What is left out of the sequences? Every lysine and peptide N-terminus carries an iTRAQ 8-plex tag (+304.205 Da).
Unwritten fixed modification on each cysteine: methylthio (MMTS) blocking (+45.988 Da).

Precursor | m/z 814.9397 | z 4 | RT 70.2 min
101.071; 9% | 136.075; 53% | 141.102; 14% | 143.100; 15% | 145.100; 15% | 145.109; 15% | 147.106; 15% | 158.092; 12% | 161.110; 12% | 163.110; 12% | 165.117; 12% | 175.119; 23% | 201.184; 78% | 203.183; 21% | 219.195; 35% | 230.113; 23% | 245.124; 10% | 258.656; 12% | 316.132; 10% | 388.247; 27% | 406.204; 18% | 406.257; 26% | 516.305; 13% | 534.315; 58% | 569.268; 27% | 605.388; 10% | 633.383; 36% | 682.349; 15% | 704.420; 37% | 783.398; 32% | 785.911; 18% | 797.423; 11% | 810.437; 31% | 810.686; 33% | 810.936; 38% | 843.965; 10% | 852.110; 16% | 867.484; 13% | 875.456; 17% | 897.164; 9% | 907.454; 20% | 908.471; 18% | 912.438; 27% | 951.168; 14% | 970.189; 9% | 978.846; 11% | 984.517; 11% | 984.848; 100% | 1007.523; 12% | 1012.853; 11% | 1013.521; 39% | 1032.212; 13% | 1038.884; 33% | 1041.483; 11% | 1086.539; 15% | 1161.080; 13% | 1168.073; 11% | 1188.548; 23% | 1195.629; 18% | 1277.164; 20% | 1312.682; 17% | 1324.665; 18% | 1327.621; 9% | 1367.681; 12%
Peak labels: y1 +R at 175.12; y4 +GSS at 406.20; y5 +Y at 569.27; y6 +L at 682.35; y7 +T at 783.40; y8 +E at 912.44; y9 +E at 1041.48; y10 +F at 1188.55; y13^2+ +IIR at 785.91; y15^2+ +NE at 907.45; y18^2+ +GSK at 1195.63; y18^3+ at 797.42; y19^2+ +Y at 1277.16; y20^2+ +A at 1312.68; y20^3+ at 875.46; y21^3+ +V at 908.47; b1 +T at 406.26; b2 +Q at 534.32; b3 +V at 633.38; b4 +A at 704.42; b5 +Y at 867.48; b10^2+ at 843.97; b20^3+ at 970.19; y1-NH3 at 158.09; y2-NH3 at 245.12; y11-NH3 at 1327.62; b2-H2O at 516.31; a3 at 605.39; parent-H2O^4+ at 810.44; parent-NH3^4+ at 810.69; imm Q at 101.07; imm Y at 136.08; parent-NH3^4+ M+1 at 810.94
Candidates, best first:
1. TQVAYGSKNEIIRFEETLYGSSR	99%
Modifications: only the fixed ones
Molecular formula: C130[13C]14H230N38[15N]2O45
Explained intensity: 52%
Backbone bonds with an ion: 16 of 22
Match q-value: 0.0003
Measured neutral mass: 3255.730 Da
Order not shown by the fragments: G6-K8, N9-E10, I11-R13

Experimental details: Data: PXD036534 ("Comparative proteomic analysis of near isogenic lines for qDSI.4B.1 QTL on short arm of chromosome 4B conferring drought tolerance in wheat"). Taxonomy: Triticum aestivum. Recorded for this sample: strain: near-isogenic line pair qDSI.4B.1-8; material: flag leaf; time: 7 days after anthesis; fraction: 8. The sample was digested using trypsin. Tandem mass spectra were obtained on Q Exactive HF.